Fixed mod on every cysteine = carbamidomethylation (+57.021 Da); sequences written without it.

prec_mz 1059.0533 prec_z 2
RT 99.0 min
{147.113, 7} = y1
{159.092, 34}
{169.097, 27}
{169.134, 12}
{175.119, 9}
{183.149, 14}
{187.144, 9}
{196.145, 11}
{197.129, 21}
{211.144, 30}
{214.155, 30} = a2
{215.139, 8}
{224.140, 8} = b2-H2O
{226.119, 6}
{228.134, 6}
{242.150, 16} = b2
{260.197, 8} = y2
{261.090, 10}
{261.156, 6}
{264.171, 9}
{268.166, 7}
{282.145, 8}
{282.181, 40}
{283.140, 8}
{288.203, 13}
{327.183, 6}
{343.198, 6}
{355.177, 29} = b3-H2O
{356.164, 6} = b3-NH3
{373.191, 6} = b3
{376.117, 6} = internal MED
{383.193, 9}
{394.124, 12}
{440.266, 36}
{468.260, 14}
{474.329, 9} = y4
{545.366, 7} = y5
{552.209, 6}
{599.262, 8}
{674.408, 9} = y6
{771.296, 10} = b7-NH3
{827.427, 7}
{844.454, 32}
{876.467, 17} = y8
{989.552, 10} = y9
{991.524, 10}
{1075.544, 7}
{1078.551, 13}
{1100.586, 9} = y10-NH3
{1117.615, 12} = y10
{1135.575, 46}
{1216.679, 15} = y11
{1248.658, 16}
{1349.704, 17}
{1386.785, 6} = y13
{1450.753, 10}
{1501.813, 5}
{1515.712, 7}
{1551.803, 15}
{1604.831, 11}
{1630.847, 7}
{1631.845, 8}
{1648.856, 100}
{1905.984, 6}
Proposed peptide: QIMEDNGLVQISDEATLLK (90%)
Error: +9.4 ppm
Backbone bonds with an ion: 12 of 18
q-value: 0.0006

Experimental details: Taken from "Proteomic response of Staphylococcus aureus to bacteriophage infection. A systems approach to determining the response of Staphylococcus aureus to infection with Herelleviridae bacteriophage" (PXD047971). Sample species: Staphylococcus aureus. Sample details: strain: SA191REV (sequence type 239); material: cells; medium: LB. Digest: trypsin. Run on Q Exactive HF.